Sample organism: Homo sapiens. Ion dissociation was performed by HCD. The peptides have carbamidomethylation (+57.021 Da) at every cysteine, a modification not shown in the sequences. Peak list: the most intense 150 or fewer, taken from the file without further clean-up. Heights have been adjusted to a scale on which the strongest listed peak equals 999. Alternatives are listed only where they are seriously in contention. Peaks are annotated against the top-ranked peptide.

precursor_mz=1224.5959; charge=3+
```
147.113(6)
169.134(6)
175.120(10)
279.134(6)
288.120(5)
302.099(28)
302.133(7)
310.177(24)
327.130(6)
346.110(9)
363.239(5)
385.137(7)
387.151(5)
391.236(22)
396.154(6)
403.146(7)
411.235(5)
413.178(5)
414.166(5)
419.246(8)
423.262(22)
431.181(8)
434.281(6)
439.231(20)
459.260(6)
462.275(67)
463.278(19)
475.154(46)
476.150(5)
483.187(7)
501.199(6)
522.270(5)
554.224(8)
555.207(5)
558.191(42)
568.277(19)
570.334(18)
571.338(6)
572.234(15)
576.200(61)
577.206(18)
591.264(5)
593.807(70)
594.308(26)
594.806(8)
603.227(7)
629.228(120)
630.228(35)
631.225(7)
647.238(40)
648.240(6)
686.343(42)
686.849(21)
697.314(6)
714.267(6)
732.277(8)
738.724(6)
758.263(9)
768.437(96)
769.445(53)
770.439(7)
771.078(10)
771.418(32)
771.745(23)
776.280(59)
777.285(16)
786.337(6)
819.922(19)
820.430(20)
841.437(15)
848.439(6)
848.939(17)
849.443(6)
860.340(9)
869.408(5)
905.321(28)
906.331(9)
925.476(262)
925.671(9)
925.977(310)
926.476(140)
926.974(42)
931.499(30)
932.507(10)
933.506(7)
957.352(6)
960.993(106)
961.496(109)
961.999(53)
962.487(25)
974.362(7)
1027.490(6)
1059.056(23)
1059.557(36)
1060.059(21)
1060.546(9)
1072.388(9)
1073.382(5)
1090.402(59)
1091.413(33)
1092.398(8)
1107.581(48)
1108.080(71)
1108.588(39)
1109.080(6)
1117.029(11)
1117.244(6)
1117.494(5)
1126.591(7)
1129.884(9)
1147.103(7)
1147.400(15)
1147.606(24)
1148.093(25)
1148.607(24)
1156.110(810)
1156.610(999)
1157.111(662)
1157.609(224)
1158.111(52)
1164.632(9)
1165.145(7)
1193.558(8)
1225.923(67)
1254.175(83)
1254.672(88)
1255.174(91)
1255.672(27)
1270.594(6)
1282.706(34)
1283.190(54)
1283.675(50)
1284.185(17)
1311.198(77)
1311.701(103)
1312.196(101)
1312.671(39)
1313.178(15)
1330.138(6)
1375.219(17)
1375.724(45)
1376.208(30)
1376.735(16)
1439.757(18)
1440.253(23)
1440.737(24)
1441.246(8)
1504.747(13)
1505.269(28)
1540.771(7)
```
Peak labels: 310.177 y2, 1283.190 y27²⁺, 1375.724 y29²⁺, 1504.747 b32²⁺, 1147.400 b11-NH3
First choice: (+43.01)-M(+15.99)DGETAEEQGGPVPPPVAPGGPGLGGAPGGRREPKKY
Confidence: 0.60
Competing matches: another sequence or form, 0.40